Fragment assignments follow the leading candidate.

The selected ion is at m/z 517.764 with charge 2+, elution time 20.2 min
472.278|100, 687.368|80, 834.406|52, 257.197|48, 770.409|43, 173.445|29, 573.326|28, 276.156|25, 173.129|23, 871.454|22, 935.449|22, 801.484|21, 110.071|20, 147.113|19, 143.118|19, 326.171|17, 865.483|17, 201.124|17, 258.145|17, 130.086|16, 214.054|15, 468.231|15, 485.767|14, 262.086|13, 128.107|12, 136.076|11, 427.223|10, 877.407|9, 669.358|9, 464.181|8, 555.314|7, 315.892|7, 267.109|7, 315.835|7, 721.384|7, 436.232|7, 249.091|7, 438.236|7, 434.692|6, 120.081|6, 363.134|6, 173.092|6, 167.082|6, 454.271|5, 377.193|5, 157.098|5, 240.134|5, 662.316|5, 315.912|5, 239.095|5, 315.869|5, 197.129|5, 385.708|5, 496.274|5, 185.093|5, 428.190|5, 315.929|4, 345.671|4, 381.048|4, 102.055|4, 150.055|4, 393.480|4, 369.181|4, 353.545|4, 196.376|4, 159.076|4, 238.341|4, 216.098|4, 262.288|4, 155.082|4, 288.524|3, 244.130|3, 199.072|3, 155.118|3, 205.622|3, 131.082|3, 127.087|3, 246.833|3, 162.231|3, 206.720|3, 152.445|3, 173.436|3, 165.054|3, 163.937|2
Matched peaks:
y4+: 472.278
y6+: 687.368
y7+: 834.406
y7-CH4SO+: 770.409
y5+: 573.326
y2+: 276.156
a2+: 173.129
y8-CH4SO+: 871.454
y8+: 935.449
y1+: 147.113
PVE internal: 326.171
b2+: 201.124
y2-H2O+: 258.145
y1-NH3+: 130.086
y8++: 468.231
parent-CH4SO++: 485.767
M[Oxidation]N internal: 262.086
TPVE internal: 427.223
y6-H2O+: 669.358
TM[Oxidation]NT internal: 464.181
y5-H2O+: 555.314
y8-CH4SO++: 436.232
TM[Oxidation] internal: 249.091
TM[Oxidation]N internal: 363.134
y4-H2O+: 454.271
PV internal: 197.129
Imm-E: 102.055
NT internal: 216.098
Top hit: VTM[Oxidation]NTPVEK [99%]
Calculated monoisotopic mass: 1033.5114 Da
Taxon: Homo sapiens
Measured neutral mass: 1033.513 Da

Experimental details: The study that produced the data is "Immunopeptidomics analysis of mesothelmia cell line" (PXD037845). The analysed material came from Homo sapiens. No protease was used to prepare these peptides. For these measurements the instrument was Orbitrap Fusion.